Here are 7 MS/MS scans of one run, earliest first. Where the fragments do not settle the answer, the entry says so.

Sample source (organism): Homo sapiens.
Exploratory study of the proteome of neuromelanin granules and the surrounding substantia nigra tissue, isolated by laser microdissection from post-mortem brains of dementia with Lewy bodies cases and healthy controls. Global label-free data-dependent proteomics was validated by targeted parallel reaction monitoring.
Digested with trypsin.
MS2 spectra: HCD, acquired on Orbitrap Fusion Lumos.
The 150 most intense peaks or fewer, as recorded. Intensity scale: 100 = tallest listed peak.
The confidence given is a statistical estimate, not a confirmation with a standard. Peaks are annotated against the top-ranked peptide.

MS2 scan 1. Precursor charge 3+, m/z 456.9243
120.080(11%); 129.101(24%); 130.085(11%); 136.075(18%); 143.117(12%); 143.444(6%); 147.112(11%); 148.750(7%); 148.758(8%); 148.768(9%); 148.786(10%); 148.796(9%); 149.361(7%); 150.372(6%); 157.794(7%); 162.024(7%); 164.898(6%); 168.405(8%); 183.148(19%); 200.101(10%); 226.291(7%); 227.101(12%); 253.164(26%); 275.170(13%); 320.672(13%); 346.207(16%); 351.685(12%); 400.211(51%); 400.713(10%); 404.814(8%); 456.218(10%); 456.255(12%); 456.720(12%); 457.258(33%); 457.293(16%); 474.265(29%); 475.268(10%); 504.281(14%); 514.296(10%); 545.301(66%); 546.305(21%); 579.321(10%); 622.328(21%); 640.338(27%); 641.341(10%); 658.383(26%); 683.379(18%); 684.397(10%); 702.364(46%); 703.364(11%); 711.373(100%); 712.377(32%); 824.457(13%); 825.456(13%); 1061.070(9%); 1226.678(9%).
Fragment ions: y1-18 = 129.10; y1-17 = 130.09; a1 = 143.12; y1 = 147.11; internal-AQ = 200.10; internal-PE = 227.10; y2 = 275.17; b5^2 = 320.67; y3 = 346.21; y4-18 = 456.26; y4 = 474.27; y4 M+1 = 475.27; y5 = 545.30; y5 M+1 = 546.31; b5-18 = 622.33; b5 = 640.34; b5 M+1 = 641.34; y6 = 658.38; a6 = 683.38; b6 = 711.37; b6 M+1 = 712.38; b7 = 824.46; b7 M+1 = 825.46
Candidates:
#1 (cam)-LRPESALAQAQK [outside chance]
#2 LRPE(cam)SALAQAQK [outside chance]
Localization is not certain.
Measured neutral mass: 1367.751 Da

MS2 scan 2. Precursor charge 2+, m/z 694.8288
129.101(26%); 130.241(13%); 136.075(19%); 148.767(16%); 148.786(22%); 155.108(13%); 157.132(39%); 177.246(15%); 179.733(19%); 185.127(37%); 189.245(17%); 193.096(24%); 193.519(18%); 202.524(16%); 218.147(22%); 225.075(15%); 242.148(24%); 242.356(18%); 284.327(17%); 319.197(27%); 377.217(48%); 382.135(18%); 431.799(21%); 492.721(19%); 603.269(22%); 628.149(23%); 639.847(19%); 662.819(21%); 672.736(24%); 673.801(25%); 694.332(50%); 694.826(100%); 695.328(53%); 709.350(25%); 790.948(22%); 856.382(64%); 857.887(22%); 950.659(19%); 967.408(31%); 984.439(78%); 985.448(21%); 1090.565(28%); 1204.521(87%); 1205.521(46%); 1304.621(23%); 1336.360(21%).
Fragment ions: y1-18 = 129.10; immonium Y = 136.08; a2 = 157.13; b2 = 185.13; y2 = 218.15; b3 = 242.15; y3 = 319.20; y8^2 = 492.72; p^2 = 694.83; p^2 M+1 = 695.33; y6 = 709.35; y7 = 856.38; y8-17 = 967.41; y8 = 984.44; y8 M+1 = 985.45; y10 = 1204.52; y10 M+1 = 1205.52
Candidates:
#1 LAGYQM(ox)NFETAK [secure]
Monoisotopic mass: 1387.6442 Da
Share of listed intensity explained: 53%
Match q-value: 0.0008
Measured neutral mass: 1387.643 Da

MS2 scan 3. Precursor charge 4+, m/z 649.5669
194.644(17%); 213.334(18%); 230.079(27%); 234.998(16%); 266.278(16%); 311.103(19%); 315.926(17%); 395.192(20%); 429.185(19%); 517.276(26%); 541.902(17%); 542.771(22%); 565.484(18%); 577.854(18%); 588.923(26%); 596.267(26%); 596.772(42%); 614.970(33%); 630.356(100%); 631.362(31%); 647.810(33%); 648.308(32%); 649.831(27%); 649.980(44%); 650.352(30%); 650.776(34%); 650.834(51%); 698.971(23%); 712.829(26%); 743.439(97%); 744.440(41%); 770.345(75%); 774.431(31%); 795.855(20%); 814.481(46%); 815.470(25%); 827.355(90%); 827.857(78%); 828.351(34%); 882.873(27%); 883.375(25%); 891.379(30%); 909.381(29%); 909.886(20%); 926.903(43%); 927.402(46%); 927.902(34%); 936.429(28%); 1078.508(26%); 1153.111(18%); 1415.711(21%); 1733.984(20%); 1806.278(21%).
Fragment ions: y3 = 395.19; b4 = 517.28; b5 = 630.36; b5 M+1 = 631.36; y11^2 = 647.81; y11^2 M+1 = 648.31; b6 = 743.44; b6 M+1 = 744.44; b7 = 814.48; y14^2 = 827.36; y14^2 M+1 = 827.86; y14^2 M+2 = 828.35; y15-17^2 = 882.87; y15-17^2 M+1 = 883.38; y15^2 = 891.38; y16^2 = 926.90; y16^2 M+1 = 927.40; y16^2 M+2 = 927.90; y8 = 936.43
Candidates:
#1 KPYQLIAQDN(deam)ETEKPIDSETKM(ox) [favoured]
Measured neutral mass: 2594.238 Da

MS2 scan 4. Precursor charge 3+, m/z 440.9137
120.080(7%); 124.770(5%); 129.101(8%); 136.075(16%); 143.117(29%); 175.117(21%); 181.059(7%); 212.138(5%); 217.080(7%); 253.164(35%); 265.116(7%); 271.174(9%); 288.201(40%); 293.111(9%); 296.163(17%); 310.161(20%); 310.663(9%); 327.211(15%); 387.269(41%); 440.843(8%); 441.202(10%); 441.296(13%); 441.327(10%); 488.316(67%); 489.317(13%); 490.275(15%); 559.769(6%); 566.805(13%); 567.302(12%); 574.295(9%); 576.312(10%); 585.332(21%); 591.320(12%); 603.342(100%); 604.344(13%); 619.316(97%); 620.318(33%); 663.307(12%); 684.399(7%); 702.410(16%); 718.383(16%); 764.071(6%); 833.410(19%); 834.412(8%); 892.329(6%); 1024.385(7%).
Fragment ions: immonium Y = 136.08; a1 = 143.12; y1 = 175.12; internal-DT = 217.08; internal-YE-28 = 265.12; y2-17 = 271.17; y2 = 288.20; internal-YE = 293.11; b4^2 = 310.16; b4^2 M+1 = 310.66; b2 = 327.21; y3 = 387.27; y4 = 488.32; y4 M+1 = 489.32; b3 = 490.28; y9-18^2 = 566.81; y9-18^2 M+1 = 567.30; y5-18 = 585.33; a4 = 591.32; y5 = 603.34; y5 M+1 = 604.34; b4 = 619.32; b4 M+1 = 620.32; y6-18 = 684.40; y6 = 702.41; b5 = 718.38; b6 = 833.41; b6 M+1 = 834.41
Candidates:
#1 (cam)-LRYEVDTVLR [favoured]
Measured neutral mass: 1319.719 Da

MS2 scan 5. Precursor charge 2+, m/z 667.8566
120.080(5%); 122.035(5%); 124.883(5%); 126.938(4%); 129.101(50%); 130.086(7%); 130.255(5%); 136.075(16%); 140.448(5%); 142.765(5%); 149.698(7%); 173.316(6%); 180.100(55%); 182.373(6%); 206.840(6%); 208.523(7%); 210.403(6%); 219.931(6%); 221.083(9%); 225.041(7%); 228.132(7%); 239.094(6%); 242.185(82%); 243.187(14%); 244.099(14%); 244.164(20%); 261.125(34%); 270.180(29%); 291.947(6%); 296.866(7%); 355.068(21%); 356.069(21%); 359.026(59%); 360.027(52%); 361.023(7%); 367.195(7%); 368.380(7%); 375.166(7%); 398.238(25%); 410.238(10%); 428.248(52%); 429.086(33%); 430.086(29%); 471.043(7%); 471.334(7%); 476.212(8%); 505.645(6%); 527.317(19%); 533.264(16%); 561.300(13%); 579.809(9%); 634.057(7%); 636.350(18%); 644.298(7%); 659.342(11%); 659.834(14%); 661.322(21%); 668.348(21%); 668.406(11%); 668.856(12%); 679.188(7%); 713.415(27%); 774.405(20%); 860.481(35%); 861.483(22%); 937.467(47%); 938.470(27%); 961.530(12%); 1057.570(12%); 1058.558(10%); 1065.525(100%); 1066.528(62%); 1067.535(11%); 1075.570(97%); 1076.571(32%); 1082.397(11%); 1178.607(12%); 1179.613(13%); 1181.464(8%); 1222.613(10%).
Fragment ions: a1 = 129.10; immonium Y = 136.08; a2 = 242.19; a2 M+1 = 243.19; b2 = 270.18; b3 = 398.24; y4 = 533.26; b4 = 561.30; y5-17 = 644.30; p-17^2 = 659.34; y5 = 661.32; y6 = 774.41; y7 = 937.47; y7 M+1 = 938.47; y8 = 1065.53; y8 M+1 = 1066.53; y8 M+2 = 1067.54; y9 = 1178.61; y9 M+1 = 1179.61
Candidates:
#1 (cam)-VLQYLQQETR [probable]
Monoisotopic mass: 1333.6990 Da
Share of listed intensity explained: 37%
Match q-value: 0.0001
Measured neutral mass: 1333.699 Da

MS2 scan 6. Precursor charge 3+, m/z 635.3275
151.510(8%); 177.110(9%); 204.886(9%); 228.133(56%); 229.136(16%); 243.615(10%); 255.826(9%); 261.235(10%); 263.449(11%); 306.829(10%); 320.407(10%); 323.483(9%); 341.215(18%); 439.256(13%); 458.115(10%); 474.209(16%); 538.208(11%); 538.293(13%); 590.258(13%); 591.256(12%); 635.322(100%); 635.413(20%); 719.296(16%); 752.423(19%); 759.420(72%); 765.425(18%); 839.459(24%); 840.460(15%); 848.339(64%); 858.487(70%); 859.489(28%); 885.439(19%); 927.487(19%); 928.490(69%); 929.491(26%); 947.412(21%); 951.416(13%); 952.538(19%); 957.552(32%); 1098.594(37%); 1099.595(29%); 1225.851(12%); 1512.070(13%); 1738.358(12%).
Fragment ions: y15^3 = 538.29; b5 = 590.26; p^3 = 635.32; b6 = 719.30; y7 = 759.42; b7 = 848.34; y8 = 858.49; y8 M+1 = 859.49; b8 = 947.41; y9 = 957.55
Candidates:
#1 (cam)-M(ox)SINAEEVVVGDLVEVK [outside chance]
Measured neutral mass: 1902.961 Da

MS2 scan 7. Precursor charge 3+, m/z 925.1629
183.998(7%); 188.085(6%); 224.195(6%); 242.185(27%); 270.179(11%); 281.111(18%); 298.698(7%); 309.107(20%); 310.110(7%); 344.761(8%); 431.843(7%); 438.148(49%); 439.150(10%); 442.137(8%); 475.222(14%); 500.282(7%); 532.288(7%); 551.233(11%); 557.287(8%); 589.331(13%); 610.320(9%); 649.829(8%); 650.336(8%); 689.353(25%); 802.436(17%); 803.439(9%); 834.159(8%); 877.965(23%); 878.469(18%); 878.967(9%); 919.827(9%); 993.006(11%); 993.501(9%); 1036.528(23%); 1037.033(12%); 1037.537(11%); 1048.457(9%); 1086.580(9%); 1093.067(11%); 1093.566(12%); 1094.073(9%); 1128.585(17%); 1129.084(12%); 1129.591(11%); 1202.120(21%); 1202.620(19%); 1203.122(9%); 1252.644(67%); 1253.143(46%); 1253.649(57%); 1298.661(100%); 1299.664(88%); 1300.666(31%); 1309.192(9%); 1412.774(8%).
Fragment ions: a2 = 242.19; b2 = 270.18; b4-18 = 500.28; b5 = 589.33; y20^2 = 993.01; y20^2 M+1 = 993.50; y21^2 = 1036.53; y21^2 M+1 = 1037.03; y21^2 M+2 = 1037.54; y22^2 = 1093.07; y22^2 M+1 = 1093.57; y22^2 M+2 = 1094.07; b21^2 = 1128.59; b21^2 M+1 = 1129.08; b21^2 M+2 = 1129.59; y24^2 = 1202.12; y24^2 M+1 = 1202.62; y24^2 M+2 = 1203.12; y25^2 = 1252.64; y25^2 M+1 = 1253.14; y25^2 M+2 = 1253.65; y26^2 = 1309.19
Candidates:
#1 (cam)-VLTFALSEEVRPQDTVSVIGGVAGGSK [outside chance]
Measured neutral mass: 2772.467 Da